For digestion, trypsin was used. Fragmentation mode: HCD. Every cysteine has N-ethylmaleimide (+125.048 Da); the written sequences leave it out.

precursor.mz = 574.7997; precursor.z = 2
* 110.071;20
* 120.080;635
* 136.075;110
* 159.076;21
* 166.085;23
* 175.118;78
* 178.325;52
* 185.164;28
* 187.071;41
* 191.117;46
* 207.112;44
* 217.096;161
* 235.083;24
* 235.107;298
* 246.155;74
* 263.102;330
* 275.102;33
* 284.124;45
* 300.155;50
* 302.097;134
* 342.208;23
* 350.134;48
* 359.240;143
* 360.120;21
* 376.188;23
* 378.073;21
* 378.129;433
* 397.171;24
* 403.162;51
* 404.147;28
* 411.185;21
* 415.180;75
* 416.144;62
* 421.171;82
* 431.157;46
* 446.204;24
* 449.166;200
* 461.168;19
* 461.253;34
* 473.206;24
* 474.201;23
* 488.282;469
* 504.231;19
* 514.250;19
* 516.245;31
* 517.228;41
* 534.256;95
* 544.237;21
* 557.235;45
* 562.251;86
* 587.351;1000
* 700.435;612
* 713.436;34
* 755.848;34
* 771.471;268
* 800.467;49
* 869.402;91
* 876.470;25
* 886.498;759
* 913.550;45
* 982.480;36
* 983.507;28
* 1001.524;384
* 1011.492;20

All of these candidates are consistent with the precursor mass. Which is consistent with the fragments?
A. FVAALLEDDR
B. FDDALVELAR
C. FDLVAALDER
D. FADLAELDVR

Final answer: B, FDDALVELAR. Ion matches (b and y): 2 for A, 13 for B, 5 for C and 2 for D.

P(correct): 99%
Peak assignments:
| m/z | ion |
|---|---|
| 120.080 | imm F |
| 159.076 | internal DA-CO |
| 175.118 | y1+ |
| 187.071 | internal DA |
| 235.107 | a2+ |
| 246.155 | y2+ |
| 263.102 | b2+ |
| 300.155 | internal DAL |
| 302.097 | internal DDA |
| 350.134 | a3+ |
| 359.240 | y3+ |
| 360.120 | b3-H2O+ |
| 378.129 | b3+ |
| 415.180 | internal DDAL |
| 421.171 | a4+ |
| 431.157 | b4-H2O+ |
| 449.166 | b4+ |
| 488.282 | y4+ |
| 534.256 | a5+ |
| 544.237 | b5-H2O+ |
| 562.251 | b5+ |
| 587.351 | y5+ |
| 700.435 | y6+ |
| 771.471 | y7+ |
| 886.498 | y8+ |
| 983.507 | y9-H2O+ |
| 1001.524 | y9+ |